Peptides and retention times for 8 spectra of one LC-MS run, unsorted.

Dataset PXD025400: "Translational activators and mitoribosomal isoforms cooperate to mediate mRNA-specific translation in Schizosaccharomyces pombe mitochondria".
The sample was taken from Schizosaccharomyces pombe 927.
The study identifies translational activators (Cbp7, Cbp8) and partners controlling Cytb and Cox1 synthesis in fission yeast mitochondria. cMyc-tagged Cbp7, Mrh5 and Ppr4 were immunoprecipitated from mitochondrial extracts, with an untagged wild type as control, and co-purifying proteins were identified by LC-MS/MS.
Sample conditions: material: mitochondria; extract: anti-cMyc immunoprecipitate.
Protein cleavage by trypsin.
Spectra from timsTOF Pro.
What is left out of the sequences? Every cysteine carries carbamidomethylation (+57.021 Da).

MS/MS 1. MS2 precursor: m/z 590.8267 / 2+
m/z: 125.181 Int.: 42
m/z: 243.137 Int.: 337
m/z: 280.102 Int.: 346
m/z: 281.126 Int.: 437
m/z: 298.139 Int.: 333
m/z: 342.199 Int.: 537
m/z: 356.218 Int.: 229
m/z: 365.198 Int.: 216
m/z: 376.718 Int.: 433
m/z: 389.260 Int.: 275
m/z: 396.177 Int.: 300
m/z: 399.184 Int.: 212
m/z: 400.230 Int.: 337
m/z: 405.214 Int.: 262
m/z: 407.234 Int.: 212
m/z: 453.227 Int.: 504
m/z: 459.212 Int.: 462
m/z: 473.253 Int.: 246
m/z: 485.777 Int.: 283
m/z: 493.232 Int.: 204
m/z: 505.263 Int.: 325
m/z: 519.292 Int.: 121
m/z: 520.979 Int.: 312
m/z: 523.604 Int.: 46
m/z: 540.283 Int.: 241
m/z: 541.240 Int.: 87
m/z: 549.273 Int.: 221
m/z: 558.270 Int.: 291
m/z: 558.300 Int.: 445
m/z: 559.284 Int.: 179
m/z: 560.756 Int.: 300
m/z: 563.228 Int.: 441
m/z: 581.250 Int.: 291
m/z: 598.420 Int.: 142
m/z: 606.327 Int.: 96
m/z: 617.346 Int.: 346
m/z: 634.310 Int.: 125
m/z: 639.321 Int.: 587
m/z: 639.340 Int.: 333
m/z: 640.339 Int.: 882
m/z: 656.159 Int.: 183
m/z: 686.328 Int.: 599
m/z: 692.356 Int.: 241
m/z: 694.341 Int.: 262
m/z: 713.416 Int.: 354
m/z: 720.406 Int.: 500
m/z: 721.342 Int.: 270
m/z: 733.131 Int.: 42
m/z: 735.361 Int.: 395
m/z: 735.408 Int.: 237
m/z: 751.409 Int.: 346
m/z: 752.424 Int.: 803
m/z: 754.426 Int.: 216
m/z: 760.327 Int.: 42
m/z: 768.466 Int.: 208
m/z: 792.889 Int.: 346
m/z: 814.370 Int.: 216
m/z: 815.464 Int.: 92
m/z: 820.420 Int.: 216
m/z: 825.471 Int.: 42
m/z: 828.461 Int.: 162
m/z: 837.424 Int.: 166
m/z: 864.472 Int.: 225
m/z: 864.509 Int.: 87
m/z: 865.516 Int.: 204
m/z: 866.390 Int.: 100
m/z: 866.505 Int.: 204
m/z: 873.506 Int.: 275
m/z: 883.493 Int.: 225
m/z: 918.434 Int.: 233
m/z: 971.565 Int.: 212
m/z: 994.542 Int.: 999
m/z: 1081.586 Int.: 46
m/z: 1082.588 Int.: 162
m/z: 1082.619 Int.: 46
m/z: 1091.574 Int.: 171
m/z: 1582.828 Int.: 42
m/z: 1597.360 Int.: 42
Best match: VSEILDYITK - firm
Marked peaks: y5 = 639.340; y6 = 752.424; y6++ = 376.718; y7 = 865.516; y8 = 994.542; y9 = 1081.586; b7 = 820.420; y6-NH3 = 735.408; b3-H2O = 298.139
tR = 75.5 min

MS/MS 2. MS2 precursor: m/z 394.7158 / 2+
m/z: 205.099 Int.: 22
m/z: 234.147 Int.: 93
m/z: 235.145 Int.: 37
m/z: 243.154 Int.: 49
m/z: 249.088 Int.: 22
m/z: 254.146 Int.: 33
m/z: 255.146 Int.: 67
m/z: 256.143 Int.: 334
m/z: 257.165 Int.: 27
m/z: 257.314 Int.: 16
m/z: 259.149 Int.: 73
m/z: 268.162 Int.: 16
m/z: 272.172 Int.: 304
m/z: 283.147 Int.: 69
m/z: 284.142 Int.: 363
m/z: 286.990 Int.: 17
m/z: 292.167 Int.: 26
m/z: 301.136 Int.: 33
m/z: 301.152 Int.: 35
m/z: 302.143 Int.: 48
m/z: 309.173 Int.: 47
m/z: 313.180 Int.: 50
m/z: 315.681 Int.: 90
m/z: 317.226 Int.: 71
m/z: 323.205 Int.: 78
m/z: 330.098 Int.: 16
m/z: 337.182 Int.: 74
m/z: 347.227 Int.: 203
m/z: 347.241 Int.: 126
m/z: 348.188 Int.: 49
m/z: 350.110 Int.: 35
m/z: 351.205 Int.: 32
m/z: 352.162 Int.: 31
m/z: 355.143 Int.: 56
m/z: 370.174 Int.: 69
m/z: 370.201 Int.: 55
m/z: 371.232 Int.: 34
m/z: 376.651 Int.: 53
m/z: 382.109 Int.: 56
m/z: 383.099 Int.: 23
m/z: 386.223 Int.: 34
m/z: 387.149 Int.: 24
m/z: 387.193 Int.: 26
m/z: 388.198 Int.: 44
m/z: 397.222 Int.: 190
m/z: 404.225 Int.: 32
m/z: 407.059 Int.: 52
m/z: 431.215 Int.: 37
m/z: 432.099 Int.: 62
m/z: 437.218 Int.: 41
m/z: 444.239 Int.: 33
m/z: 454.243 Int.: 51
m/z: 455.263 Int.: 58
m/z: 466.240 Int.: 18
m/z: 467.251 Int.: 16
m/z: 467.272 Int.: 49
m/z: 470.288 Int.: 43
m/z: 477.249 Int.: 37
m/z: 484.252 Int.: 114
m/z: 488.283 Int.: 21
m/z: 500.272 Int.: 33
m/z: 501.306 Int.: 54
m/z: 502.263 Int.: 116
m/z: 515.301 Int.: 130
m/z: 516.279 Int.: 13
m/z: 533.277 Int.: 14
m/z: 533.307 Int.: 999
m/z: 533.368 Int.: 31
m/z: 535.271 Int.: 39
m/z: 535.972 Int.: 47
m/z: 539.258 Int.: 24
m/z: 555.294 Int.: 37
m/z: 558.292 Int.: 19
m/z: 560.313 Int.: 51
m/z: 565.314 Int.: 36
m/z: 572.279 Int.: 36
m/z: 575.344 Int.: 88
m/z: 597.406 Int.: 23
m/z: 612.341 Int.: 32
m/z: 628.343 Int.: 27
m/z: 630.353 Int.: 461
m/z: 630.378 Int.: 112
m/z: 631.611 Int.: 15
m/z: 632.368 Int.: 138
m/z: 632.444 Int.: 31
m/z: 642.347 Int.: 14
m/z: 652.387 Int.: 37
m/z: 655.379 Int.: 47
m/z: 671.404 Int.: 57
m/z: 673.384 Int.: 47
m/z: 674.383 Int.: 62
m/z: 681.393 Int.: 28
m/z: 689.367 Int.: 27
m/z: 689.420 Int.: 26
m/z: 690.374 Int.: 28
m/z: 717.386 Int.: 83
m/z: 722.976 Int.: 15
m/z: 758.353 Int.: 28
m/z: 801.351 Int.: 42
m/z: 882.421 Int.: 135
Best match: ASPWLSK - firm
Marked peaks: y2 = 234.147; y3 = 347.227; y4 = 533.307; y5 = 630.353; y5++ = 315.681; y6 = 717.386; b5 = 555.294; y4-H2O = 515.301; y4-NH3 = 516.279; y5-H2O = 612.341; int(PWL) = 397.222; int(SPWL) = 484.252
tR = 44.1 min

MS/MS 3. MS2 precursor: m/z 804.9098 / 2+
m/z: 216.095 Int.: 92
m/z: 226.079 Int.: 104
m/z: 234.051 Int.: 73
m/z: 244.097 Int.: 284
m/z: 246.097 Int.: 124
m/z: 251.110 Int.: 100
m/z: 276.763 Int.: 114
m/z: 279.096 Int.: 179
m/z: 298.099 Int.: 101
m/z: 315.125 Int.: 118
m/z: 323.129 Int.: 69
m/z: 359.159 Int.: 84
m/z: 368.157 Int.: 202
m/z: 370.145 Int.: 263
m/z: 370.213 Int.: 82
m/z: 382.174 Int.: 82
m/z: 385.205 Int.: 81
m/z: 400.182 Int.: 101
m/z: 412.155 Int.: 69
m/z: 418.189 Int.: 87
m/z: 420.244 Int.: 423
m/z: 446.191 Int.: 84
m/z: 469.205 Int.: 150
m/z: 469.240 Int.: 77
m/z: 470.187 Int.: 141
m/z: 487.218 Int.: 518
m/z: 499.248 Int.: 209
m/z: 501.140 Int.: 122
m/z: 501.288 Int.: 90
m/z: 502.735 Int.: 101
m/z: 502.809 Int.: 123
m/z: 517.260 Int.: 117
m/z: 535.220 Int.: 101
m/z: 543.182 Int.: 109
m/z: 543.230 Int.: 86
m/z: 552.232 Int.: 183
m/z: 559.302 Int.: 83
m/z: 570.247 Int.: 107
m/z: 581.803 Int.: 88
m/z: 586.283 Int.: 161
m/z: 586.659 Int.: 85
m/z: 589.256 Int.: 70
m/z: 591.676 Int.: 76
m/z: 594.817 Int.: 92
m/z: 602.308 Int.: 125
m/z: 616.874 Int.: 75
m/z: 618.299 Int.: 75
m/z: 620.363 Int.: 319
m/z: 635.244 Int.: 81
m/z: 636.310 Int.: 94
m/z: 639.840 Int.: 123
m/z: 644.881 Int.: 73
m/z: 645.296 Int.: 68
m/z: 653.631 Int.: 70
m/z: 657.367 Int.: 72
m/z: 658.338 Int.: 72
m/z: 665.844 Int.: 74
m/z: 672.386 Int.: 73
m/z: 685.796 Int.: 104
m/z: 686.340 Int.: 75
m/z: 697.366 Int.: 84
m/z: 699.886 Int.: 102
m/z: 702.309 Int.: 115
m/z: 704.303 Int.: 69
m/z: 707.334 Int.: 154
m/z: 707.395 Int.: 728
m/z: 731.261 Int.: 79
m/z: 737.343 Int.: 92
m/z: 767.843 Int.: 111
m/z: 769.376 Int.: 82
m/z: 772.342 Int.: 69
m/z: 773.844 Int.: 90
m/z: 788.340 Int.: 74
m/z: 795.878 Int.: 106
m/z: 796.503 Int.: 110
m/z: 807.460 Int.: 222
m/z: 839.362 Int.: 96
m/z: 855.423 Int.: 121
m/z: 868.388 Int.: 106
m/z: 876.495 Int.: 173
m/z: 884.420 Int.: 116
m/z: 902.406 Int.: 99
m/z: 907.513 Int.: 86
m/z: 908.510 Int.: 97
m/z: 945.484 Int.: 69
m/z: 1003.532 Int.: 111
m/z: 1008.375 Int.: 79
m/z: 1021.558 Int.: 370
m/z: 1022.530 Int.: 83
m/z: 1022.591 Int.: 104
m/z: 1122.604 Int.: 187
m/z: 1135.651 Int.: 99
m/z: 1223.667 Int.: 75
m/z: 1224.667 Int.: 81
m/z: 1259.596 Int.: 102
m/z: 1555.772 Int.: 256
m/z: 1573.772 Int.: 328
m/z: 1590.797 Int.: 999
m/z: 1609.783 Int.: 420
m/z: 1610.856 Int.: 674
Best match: QDAATTNTVSTVSVSK - firm
Marked peaks: y4 = 420.244; y6 = 620.363; y7 = 707.395; y9 = 907.513; y10 = 1021.558; y11 = 1122.604; y12 = 1223.667; b2 = 244.097; b3 = 315.125; b5 = 487.218; b7 = 702.309; y10-H2O = 1003.532; b2-H2O = 226.079; b3-NH3 = 298.099; b4-H2O = 368.157; b5-H2O = 469.205; b5-NH3 = 470.187; b6-H2O = 570.247; b9-H2O = 884.420; b13-NH3 = 1259.596; a2 = 216.095; int(DAAT) = 359.159; y9 isotope = 908.510; y12 isotope = 1224.667
tR = 43.3 min

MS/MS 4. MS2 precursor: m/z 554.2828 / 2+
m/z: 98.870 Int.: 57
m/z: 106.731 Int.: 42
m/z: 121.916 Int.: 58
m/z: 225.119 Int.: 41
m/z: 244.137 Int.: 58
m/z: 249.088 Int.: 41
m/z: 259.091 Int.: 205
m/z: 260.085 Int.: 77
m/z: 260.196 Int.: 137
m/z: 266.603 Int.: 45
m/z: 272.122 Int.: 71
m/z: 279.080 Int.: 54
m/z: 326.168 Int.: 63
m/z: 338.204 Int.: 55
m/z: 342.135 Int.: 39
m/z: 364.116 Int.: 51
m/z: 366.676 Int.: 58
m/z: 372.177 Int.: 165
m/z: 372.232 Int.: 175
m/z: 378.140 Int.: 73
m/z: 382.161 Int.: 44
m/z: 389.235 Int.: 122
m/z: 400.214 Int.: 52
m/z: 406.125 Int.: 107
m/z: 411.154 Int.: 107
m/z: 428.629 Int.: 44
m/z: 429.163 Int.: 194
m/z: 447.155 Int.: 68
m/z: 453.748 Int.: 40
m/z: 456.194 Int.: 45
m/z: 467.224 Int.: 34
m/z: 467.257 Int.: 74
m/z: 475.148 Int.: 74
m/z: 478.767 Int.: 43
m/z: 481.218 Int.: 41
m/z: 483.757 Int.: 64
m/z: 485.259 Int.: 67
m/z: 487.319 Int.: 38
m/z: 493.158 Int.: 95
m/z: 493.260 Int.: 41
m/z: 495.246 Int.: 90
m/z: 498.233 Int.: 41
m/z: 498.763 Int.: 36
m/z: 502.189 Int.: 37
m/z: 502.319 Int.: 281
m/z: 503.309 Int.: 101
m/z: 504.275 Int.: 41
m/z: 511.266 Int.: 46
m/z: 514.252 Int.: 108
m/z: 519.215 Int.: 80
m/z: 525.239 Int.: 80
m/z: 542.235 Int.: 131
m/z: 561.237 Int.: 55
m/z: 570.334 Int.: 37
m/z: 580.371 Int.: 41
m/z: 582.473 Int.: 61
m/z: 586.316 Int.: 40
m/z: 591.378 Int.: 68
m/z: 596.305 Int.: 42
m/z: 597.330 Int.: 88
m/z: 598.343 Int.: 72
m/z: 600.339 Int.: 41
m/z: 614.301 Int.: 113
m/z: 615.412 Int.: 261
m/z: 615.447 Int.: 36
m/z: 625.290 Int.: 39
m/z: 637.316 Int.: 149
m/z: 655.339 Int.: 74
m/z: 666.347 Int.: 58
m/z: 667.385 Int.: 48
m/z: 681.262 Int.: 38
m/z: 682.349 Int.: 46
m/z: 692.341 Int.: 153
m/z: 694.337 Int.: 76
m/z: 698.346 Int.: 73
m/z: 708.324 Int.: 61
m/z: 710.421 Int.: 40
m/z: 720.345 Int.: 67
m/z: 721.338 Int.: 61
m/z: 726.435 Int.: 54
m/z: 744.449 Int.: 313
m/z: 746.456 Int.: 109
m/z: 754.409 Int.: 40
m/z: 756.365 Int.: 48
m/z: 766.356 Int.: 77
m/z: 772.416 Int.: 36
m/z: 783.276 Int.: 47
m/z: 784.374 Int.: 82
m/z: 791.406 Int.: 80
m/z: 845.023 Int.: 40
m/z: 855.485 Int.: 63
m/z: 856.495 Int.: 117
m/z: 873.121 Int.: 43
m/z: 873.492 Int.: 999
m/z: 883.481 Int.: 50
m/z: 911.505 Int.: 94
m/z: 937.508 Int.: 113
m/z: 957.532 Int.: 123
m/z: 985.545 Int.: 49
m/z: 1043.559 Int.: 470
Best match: SM[Oxidation]EEIIELK - firm
Marked peaks: y2 = 260.196; y3 = 389.235; y4 = 502.319; y5 = 615.412; y6 = 744.449; y7 = 873.492; b3 = 364.116; b4 = 493.158; y6-H2O = 726.435; y7-H2O = 855.485; b4-CH4SO = 429.163; b4-H2O = 475.148; b7-CH4SO = 784.374; int(EEI) = 372.177; int(M[Oxidation]EE) = 406.125; int(EEII) = 485.259
tR = 58.2 min

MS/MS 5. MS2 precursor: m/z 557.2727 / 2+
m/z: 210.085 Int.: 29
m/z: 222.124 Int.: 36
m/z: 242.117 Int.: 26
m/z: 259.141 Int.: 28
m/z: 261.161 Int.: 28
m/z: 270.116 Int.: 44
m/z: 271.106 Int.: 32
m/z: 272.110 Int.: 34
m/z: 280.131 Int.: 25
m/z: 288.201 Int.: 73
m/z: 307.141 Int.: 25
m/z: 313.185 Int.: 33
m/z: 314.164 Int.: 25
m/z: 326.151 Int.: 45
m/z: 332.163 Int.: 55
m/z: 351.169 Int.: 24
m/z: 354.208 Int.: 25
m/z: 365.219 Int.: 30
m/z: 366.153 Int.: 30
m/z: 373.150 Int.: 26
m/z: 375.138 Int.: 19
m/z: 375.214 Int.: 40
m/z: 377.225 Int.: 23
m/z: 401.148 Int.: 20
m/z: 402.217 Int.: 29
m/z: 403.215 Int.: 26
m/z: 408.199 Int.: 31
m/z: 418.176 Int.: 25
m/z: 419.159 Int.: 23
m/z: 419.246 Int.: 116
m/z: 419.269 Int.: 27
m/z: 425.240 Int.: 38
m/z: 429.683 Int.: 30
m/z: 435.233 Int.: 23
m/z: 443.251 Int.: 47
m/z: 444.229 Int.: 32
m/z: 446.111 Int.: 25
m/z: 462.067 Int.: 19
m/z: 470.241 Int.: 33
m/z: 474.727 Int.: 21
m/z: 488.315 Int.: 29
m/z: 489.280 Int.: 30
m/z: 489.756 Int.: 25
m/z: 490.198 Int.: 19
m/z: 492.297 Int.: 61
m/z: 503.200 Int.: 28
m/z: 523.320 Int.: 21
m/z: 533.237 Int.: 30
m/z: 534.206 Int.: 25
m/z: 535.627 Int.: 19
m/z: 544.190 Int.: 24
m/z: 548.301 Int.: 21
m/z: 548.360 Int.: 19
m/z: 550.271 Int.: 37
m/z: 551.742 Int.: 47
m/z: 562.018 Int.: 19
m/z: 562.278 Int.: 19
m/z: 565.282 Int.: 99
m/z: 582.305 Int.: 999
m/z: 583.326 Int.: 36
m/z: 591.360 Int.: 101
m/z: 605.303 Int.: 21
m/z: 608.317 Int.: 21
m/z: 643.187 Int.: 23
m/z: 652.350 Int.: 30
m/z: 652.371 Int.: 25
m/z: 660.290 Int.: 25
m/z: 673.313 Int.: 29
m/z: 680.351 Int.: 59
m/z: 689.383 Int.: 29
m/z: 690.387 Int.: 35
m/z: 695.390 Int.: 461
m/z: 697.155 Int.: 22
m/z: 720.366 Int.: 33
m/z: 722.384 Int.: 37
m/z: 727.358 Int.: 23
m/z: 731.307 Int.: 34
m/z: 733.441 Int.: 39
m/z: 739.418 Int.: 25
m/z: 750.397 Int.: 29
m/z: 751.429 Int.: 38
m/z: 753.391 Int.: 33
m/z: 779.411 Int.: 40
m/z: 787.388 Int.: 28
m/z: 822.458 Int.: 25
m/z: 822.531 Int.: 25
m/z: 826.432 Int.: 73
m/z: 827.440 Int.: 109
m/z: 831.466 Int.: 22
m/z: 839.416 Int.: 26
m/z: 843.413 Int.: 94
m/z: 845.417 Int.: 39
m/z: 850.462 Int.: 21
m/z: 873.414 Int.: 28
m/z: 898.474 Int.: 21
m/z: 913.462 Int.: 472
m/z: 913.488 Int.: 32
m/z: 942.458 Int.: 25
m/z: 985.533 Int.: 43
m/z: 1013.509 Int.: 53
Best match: EASMIYMLR - firm
Marked peaks: y2 = 288.201; y3 = 419.246; y4 = 582.305; y5 = 695.390; y6 = 826.432; y7 = 913.462; b4 = 419.159; y3-NH3 = 402.217; y4-NH3 = 565.282; b4-H2O = 401.148; int(SMI) = 332.163
tR = 70.5 min

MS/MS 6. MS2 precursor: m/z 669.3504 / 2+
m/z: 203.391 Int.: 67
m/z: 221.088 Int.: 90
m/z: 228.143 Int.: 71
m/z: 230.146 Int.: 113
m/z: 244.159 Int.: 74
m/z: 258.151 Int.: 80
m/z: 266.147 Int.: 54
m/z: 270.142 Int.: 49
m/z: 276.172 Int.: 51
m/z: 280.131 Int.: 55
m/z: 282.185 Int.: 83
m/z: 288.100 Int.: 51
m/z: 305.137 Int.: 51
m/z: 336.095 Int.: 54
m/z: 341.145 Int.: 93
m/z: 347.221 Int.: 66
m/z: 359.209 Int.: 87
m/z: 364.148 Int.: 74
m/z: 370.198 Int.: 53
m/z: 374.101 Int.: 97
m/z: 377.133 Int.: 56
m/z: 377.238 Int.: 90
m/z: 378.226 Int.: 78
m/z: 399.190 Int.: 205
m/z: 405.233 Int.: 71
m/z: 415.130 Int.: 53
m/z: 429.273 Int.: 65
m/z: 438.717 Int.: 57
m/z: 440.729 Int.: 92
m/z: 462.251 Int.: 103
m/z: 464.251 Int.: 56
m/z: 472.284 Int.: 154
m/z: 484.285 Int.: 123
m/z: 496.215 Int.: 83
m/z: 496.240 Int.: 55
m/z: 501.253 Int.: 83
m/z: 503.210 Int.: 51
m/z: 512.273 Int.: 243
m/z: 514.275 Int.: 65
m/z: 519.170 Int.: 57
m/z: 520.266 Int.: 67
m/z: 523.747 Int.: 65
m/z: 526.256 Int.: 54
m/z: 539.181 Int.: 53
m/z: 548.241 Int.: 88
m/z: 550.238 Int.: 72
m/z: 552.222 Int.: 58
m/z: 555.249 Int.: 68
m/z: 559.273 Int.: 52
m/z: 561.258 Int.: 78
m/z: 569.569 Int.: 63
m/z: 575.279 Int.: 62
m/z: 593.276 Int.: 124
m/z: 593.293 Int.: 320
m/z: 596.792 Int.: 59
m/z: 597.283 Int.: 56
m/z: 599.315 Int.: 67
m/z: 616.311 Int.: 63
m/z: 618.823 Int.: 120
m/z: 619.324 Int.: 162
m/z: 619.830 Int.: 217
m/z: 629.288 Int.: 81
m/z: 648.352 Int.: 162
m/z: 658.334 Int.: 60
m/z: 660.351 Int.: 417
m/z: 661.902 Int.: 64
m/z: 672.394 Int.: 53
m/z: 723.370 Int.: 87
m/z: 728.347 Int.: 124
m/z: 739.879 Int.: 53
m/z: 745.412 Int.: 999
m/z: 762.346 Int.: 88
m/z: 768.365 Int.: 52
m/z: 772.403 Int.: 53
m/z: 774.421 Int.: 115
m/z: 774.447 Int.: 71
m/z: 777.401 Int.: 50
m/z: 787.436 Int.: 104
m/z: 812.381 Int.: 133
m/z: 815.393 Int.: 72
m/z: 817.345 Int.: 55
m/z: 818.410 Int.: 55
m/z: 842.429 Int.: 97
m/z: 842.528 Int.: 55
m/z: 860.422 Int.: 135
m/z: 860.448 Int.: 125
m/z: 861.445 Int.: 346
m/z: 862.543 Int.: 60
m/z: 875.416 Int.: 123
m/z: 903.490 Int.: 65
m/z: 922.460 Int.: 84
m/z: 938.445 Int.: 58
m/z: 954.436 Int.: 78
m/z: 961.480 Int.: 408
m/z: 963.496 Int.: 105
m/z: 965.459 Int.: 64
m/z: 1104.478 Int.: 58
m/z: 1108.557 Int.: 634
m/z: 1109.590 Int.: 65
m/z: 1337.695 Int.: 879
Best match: TKFTDPSVDISK - firm
Marked peaks: y4 = 462.251; y6 = 648.352; y7 = 745.412; y8 = 860.448; y9 = 961.480; y10 = 1108.557; y11++ = 618.823; b2 = 230.146; b5 = 593.293; b9++ = 496.240; y8-H2O = 842.429; b3-H2O = 359.209; b5-H2O = 575.279; prec-H2O++ = 660.351; prec = 1337.695; int(FTD) = 364.148; int(DPSV) = 399.190; int(PSVDI) = 512.273; y11++ isotope = 619.324; y11++ 2nd isotope = 619.830
tR = 48.4 min

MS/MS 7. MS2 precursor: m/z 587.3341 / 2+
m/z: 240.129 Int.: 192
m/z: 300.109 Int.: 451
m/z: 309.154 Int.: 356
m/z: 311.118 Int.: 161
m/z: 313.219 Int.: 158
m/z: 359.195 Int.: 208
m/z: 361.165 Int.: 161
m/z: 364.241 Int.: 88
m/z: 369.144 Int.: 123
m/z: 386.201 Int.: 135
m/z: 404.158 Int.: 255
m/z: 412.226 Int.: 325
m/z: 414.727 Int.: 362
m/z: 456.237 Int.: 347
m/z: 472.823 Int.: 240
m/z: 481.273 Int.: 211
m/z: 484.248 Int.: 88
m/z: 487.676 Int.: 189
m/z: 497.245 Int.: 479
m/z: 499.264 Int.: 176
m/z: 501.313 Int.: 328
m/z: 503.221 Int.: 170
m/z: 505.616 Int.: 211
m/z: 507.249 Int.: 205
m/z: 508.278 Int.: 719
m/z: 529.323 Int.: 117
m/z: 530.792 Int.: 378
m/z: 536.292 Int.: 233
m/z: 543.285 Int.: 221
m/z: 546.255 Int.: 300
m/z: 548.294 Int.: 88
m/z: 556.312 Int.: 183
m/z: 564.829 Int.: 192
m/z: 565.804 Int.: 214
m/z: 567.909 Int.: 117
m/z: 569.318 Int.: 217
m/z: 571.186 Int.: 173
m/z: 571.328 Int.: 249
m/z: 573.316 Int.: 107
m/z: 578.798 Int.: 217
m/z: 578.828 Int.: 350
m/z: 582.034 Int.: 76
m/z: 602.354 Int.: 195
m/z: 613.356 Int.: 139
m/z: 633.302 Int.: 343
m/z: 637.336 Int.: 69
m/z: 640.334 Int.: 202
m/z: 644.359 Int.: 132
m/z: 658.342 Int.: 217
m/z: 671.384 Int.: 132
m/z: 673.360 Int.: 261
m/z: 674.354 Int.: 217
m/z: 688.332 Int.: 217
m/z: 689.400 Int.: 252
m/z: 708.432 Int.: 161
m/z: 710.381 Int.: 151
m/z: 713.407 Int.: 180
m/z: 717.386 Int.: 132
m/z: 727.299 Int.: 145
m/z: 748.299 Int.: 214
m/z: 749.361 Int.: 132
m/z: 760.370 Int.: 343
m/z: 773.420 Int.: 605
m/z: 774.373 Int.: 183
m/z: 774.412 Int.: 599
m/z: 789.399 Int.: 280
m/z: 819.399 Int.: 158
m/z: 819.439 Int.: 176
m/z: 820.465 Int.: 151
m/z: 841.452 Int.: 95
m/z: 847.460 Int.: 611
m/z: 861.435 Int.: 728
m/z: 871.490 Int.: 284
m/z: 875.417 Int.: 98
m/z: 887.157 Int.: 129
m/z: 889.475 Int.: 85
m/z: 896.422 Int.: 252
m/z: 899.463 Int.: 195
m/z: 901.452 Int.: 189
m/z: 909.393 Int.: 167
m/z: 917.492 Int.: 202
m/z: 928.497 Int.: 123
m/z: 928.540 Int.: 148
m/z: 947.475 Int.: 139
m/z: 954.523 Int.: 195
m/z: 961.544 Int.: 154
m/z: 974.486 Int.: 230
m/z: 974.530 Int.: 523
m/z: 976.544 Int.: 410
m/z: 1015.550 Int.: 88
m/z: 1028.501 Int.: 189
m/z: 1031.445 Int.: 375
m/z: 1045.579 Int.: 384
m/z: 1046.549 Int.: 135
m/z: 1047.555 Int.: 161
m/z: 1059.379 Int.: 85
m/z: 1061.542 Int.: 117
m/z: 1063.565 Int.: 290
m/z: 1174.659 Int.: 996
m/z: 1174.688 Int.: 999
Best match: KALSGESVVQR - firm
Marked peaks: y4 = 501.313; y6 = 717.386; y6++ = 359.195; y7 = 774.412; y8 = 861.435; y9 = 974.530; y10 = 1045.579; b3 = 313.219; b7 = 673.360; b9 = 871.490; y5-NH3 = 571.328; prec-NH3++ = 578.828
tR = 31.1 min

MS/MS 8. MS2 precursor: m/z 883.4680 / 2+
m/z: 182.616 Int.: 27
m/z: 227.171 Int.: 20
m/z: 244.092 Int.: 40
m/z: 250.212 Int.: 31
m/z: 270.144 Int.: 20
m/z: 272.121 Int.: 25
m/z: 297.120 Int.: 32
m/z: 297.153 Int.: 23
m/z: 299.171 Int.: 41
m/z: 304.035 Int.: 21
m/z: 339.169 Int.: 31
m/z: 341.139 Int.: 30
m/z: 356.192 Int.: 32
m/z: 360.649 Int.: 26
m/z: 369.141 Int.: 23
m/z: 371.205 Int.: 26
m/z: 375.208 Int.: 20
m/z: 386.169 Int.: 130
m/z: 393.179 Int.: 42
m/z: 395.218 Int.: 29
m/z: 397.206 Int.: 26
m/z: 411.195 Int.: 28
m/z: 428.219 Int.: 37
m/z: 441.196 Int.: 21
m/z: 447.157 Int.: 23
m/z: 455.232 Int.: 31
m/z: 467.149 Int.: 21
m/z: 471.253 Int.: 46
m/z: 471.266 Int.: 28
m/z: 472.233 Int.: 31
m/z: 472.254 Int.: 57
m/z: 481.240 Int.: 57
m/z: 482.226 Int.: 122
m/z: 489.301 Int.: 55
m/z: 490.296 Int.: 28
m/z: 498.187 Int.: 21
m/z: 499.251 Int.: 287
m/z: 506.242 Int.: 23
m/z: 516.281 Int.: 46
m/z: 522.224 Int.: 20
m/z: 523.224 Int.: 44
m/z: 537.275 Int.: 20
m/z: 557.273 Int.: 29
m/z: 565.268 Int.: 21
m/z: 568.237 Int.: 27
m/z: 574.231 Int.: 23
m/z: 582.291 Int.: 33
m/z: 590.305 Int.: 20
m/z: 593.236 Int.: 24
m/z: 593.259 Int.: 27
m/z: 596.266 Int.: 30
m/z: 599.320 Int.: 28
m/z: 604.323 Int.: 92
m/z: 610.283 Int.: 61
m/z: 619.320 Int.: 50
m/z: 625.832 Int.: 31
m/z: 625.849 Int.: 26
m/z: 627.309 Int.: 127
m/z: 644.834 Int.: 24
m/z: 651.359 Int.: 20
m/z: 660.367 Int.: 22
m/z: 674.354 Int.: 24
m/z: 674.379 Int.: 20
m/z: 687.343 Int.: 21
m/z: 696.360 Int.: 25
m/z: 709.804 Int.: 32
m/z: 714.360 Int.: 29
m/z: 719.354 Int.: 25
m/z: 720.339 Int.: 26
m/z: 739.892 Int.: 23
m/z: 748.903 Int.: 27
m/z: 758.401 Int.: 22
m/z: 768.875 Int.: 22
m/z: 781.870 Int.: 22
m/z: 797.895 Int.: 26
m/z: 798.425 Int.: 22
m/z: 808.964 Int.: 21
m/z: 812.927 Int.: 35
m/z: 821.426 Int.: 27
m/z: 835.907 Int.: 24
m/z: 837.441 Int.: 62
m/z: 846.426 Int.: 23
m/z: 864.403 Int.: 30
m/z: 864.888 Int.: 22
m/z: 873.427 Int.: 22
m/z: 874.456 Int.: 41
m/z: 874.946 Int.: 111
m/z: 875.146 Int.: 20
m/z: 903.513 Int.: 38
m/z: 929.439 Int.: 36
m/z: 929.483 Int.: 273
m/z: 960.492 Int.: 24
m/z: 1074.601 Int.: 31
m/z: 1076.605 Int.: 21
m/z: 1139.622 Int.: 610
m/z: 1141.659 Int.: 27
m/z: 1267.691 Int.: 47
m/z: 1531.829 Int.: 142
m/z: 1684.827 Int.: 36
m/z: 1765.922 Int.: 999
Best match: AAENLQPLPLDDWKR - firm
Marked peaks: y3 = 489.301; y4 = 604.323; y5 = 719.354; y7 = 929.483; y9 = 1139.622; y10 = 1267.691; b3 = 272.121; b4 = 386.169; b5 = 499.251; b6 = 627.309; b8 = 837.441; y10-NH3++ = 625.832; b4-NH3 = 369.141; b5-H2O = 481.240; b5-NH3 = 482.226; b6-NH3 = 610.283; a6 = 599.320; prec-H2O++ = 874.456; prec-NH3++ = 874.946; prec = 1765.922; int(NLQ) = 356.192; int(PLDD) = 441.196
tR = 70.4 min